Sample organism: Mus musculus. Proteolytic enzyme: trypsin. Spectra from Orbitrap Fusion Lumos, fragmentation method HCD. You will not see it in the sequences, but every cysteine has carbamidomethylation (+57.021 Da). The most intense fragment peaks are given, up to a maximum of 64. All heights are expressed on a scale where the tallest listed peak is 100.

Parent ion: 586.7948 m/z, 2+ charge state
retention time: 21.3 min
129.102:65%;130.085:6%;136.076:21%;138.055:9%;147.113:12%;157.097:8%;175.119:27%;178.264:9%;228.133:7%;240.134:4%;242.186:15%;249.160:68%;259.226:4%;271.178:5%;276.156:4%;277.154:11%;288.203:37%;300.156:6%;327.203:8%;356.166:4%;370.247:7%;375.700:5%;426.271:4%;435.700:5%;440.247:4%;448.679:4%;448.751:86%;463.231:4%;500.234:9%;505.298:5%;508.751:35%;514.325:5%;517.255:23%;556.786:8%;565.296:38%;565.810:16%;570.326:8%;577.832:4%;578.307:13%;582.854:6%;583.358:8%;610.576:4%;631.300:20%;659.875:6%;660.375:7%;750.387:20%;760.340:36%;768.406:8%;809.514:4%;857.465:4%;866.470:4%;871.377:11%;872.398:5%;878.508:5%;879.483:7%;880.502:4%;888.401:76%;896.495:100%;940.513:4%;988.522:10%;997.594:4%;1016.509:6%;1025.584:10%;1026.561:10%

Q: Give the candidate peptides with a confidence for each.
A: (carb)-LKQENPNMR [85%]

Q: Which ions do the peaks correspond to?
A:
129.102	a1
157.097	b1
175.119	y1
435.700	y7-H2O++
508.751	y8++
517.255	y4
631.300	y5
760.340	y6
871.377	y7-NH3
888.401	y7

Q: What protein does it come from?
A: Coiled-coil domain-containing protein 124 (Ccdc124, Q9D8X2), residues 178 to 186.

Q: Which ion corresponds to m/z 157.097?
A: m/z 157.097 corresponds to b1, i.e. the first residue (L), charge 1+.

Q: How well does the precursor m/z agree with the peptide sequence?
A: We calculate m/z 586.7957, so the error is -1.5 ppm.